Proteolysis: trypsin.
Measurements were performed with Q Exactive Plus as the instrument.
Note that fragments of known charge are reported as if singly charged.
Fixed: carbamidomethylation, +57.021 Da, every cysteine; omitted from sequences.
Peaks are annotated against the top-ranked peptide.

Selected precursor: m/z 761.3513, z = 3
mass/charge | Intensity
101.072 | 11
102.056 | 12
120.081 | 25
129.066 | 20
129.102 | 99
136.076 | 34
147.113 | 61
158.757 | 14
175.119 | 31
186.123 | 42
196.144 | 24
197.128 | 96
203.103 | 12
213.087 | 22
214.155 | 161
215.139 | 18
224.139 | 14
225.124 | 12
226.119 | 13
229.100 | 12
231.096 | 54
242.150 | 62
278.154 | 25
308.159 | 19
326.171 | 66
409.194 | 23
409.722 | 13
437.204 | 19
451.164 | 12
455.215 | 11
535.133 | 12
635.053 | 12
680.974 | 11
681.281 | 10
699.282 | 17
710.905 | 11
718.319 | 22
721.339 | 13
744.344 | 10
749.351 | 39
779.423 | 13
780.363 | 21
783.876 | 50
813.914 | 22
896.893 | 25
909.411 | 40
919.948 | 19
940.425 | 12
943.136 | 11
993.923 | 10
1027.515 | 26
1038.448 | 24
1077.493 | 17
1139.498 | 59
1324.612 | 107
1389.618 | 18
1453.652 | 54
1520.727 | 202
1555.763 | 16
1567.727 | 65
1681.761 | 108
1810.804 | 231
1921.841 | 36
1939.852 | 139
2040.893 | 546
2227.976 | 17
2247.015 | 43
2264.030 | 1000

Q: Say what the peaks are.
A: 147.113 [y1], 278.154 [y2], 409.194 [y3], 780.363 [y6], 909.411 [y7], 1038.448 [y8], 1139.498 [y9], 1324.612 [y11], 1453.652 [y12], 783.876 [y13++], 1681.761 [y14], 1810.804 [y15], 1939.852 [y16], 2040.893 [y17], 680.974 [y17+++], 1077.493 [y18++], 242.150 [b2], 129.102 [y1-H2O], 718.319 [y12-H2O++], 1921.841 [y16-H2O], 224.139 [b2-H2O], 225.124 [b2-NH3], 326.171 [b3-NH3], 699.282 [b6-NH3], 940.425 [b8-H2O], 101.072 [a1], 214.155 [a2], 186.123 [internal-GK], 197.128 [internal-IT-H2O], 203.103 [internal-TE-CO], 213.087 [internal-TE-H2O], 215.139 [internal-IT], 231.096 [internal-TE], 102.056 [immonium E]

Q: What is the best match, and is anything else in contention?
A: QITEEDLEGKTEEEIEMMK - high